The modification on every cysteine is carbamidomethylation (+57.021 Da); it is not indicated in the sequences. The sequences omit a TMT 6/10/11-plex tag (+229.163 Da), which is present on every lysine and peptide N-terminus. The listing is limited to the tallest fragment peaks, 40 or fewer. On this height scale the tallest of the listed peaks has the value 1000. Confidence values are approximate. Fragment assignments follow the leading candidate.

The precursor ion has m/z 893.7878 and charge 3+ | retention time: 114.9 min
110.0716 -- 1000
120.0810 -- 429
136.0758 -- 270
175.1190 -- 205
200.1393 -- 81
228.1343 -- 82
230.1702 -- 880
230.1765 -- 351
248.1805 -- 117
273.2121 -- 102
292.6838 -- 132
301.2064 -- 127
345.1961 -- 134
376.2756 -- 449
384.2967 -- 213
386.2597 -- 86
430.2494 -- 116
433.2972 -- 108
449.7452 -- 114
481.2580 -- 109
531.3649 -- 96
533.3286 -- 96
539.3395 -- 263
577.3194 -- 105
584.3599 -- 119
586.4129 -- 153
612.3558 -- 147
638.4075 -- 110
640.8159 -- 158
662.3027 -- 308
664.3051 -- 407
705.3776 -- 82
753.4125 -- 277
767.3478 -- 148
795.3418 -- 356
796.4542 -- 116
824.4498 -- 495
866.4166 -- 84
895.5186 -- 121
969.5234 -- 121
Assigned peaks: 376.2756 is y(1) +K | 539.3395 is y(2) +Y | 638.4075 is y(3) +V | 386.2597 is b(2) +VG | 533.3286 is b(3) +F | 753.4125 is b(5) +YG | 824.4498 is b(6) +A | 481.2580 is b(7)^2+ +H | 640.8159 is b(10)^2+ +FGD | 796.4542 is a(6) | 110.0716 is immonium H | 120.0810 is immonium F | 136.0758 is immonium Y | 230.1702 is cleaved tag
Top candidate: VGFYGAHFGDLDEQEFVYK
Assignment confidence: 0.99
Modified residues: only the fixed ones
Molecular formula: C121[13C]8H181N25[15N]2O35
Share of listed intensity explained: 53%
Backbone bonds with an ion: 9 of 18
Protein match: Dedicator of cytokinesis protein 6 (DOCK6, Q96HP0)
Location: 1754-1772
Observed mass: 2678.342 Da

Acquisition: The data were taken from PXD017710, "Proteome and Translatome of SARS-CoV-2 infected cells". The sample derives from Homo sapiens. The sample: run type: fraction series; material: cells; fraction: 4. The enzyme used for digestion was trypsin. Spectra were recorded on Q Exactive HF using HCD fragmentation.